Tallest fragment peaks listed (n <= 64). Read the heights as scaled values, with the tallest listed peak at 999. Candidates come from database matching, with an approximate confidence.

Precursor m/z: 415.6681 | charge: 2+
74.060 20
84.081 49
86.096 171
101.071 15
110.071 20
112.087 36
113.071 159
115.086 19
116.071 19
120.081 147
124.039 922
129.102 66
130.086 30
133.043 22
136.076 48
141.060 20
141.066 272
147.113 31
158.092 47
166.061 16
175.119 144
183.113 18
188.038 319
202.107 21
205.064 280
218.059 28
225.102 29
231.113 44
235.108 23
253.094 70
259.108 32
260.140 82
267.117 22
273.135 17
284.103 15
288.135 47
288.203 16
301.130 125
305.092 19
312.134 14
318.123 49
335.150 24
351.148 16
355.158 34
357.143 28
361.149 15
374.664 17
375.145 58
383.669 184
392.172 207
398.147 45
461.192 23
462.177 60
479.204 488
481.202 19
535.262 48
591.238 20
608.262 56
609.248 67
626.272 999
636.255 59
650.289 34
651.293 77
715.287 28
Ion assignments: 112.087 is imm R-17; 120.081 is imm F; 133.043 is imm C(cam); 141.066 is b2-64; 158.092 is y1-17; 175.119 is y1; 205.064 is b2; 218.059 is int. GC[Carbamidomethyl]; 235.108 is int. FS; 288.135 is b3-64; 305.092 is int. SGC[Carbamidomethyl]; 318.123 is y2-17; 335.150 is y2; 375.145 is y3-17; 383.669 is parent-64^2; 392.172 is y3; 461.192 is y4-18; 462.177 is y4-17; 479.204 is y4; 608.262 is y5-18; 609.248 is y5-17; 626.272 is y5
Interpretation: GM[Oxidation]FSGC[Carbamidomethyl]R, probability 99%
Modified residues: oxidation on M2 and carbamidomethylation on C6 | Elemental formula: C32H51N11O11S2 | Theoretical neutral mass: 829.3211 Da | Mass error: +0.7 ppm

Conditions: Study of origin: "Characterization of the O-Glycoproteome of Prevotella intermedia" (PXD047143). Sample from Prevotella intermedia ATCC 25611 = DSM 20706. The sample: strain: ATCC 25611. Peptides were generated by digestion with trypsin. The data come from Orbitrap Fusion Lumos.